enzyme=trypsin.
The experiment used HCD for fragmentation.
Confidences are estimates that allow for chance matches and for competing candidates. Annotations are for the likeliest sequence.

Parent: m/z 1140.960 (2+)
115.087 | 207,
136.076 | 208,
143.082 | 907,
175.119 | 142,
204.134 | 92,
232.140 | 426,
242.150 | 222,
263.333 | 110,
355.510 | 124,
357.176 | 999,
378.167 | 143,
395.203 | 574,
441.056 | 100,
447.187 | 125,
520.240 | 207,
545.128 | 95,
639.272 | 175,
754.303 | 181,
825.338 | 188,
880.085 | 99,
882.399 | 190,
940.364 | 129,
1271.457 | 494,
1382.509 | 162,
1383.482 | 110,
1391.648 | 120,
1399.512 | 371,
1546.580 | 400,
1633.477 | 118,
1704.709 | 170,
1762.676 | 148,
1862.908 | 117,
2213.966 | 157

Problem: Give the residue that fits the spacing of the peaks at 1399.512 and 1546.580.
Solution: Subtraction gives 147.068, which matches the residue mass of phenylalanine (F) (147.068).

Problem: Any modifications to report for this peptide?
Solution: Reportable modification: yes; carbamylation on the N-terminus.

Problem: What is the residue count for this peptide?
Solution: 19 residues in total.

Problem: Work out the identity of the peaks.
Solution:
mz,ion
175.119,y1
232.140,y2
395.203,y3
639.272,y5
754.303,y6
825.338,y7
940.364,y8
1271.457,y11
1399.512,y12
1546.580,y13
143.082,b1
242.150,b2
357.176,b3
520.240,b4
882.399,b7
115.087,a1
378.167,internal-VDY
136.076,immonium Y

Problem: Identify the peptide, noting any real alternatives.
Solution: [Carbamyl]-VVDYSQFQESDDADEDYGR [0.99]

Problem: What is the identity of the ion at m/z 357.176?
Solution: That's b3 at m/z 357.176, in other words the first 3 residues (VVD), charge 1+.